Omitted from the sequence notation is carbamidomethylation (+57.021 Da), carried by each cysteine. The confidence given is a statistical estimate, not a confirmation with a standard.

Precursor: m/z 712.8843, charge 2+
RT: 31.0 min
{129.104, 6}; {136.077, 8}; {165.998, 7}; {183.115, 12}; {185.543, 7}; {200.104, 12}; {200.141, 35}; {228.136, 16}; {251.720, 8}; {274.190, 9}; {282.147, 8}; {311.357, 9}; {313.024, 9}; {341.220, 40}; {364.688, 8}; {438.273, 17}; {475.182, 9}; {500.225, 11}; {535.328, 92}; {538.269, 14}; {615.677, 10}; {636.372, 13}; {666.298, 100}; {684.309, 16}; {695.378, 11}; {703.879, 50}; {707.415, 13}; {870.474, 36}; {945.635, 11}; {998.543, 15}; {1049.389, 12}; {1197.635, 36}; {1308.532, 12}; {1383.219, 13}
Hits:
1. QVAQQYATPPPPK [0.99]
Modified residues: none | Calculated mass: 1423.7460 Da | Precursor mass error: +5.7 ppm | Share of listed intensity explained: 60% | Cleavages seen: 8 of 12 | From protein: RING1 and YY1-binding protein (RYBP, Q8N488) | Order taken from the database: Q1-V2, A3-Q4, P11-K13
Fragment ions:
{129.104, 6} y1-18; {136.077, 8} imm(Y); {165.998, 7} unassigned; {183.115, 12} unassigned; {185.543, 7} unassigned; {200.104, 12} int(AQ); {200.141, 35} a2; {228.136, 16} b2; {251.720, 8} unassigned; {274.190, 9} unassigned; {282.147, 8} b3-17; {311.357, 9} unassigned; {313.024, 9} unassigned; {341.220, 40} y3; {364.688, 8} unassigned; {438.273, 17} y4; {475.182, 9} unassigned; {500.225, 11} unassigned; {535.328, 92} y5; {538.269, 14} b5-17; {615.677, 10} unassigned; {636.372, 13} y6; {666.298, 100} unassigned; {684.309, 16} unassigned; {695.378, 11} unassigned; {703.879, 50} prec-18^2; {707.415, 13} y7; {870.474, 36} y8; {945.635, 11} unassigned; {998.543, 15} y9; {1049.389, 12} unassigned; {1197.635, 36} y11; {1308.532, 12} unassigned; {1383.219, 13} unassigned

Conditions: Species of origin: Homo sapiens. Fragmentation was carried out by HCD.